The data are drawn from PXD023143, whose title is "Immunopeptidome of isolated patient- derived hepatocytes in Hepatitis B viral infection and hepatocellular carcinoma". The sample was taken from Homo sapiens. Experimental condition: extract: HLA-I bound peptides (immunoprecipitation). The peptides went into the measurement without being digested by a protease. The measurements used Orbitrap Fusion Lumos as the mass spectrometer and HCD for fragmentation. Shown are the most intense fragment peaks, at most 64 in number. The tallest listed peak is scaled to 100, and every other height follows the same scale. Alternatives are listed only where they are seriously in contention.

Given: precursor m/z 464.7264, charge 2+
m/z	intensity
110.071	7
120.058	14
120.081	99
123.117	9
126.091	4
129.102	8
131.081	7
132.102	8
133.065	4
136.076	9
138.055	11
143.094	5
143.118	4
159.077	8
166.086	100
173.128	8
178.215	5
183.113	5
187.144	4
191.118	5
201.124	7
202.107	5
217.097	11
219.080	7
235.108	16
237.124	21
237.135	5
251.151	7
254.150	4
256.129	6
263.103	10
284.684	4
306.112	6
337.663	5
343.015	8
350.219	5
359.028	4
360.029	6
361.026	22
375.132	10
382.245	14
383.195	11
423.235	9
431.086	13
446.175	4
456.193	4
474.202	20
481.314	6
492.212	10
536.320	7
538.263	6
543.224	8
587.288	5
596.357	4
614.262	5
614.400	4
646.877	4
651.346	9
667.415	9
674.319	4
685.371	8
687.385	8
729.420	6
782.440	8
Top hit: AM[+15.9949]SSVLSAF
Est. probability: 0.99
Modifications: oxidation on M2
Formula: C40H65N9O14S
Mass error: +1.2 ppm
Cleavages seen: 5 of 8
Protein: Small leucine-rich protein 1 (SMLR1, H3BR10)
Residues: 37-45
Organism: Homo sapiens
Observed mass: 927.438 Da
Peak annotations:
166.086	y1
120.081	F immonium
237.124	y2
474.202	b5-18
492.212	b5
375.132	b4-18
173.128	int(LS-28)
159.077	int(SA)
201.124	int(LS)
219.080	b2
131.081	int(SA-28)
306.112	b3
587.288	b6-18
183.113	int(LS-18)
674.319	b7-18